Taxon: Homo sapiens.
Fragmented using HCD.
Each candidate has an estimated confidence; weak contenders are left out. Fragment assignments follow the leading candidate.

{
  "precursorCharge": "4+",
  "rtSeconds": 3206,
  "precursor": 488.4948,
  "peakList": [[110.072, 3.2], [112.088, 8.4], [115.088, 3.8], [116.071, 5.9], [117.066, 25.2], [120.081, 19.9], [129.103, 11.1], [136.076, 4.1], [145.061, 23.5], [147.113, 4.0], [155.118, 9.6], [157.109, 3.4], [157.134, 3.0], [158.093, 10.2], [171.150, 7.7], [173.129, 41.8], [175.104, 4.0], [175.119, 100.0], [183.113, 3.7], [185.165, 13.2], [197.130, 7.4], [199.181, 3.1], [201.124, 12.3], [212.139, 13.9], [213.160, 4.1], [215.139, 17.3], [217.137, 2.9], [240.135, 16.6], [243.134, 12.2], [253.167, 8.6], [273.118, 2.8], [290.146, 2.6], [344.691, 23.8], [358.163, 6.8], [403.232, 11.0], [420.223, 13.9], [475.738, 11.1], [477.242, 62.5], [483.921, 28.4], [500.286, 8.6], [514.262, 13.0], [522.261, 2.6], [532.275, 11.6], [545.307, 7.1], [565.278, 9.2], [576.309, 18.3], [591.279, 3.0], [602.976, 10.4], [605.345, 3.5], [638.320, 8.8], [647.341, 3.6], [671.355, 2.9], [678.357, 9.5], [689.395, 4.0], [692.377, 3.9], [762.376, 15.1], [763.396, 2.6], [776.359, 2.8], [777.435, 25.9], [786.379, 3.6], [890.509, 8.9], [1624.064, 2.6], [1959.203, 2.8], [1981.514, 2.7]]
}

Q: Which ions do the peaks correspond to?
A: 175.119 is y1, 290.146 is y2, 403.232 is y3, 532.275 is y4, 344.691 is y5^2, 475.738 is y7^2, 483.921 is y11^3, 522.261 is y12^3, 565.278 is y13^3, 602.976 is y14^3, 145.061 is b2, 157.109 is y1-18, 158.093 is y1-17, 273.118 is y2-17, 514.262 is y4-18, 671.355 is y5-17, 786.379 is y6-17, 240.135 is b3-18, 117.066 is a2, 173.129 is internal SL-28, 183.113 is internal SL-18, 201.124 is internal SL, 215.139 is internal LE-28, 243.134 is internal LE, 358.163 is internal LED, 500.286 is internal IRTE, 112.088 is imm R-17, 120.081 is imm F

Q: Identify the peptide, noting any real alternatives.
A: GSLEDIRTEFDREIDR
Estimated probability: 99%
Competing matches: none

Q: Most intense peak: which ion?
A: The peak at m/z 175.119 is y1: the last residue (R), charge 1+.

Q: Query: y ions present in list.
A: y1, y2, y3, y4, y5, y7, y11, y12, y13 and y14.

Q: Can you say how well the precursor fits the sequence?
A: Referenced to the computed m/z of 488.4933, the error is +3.0 ppm.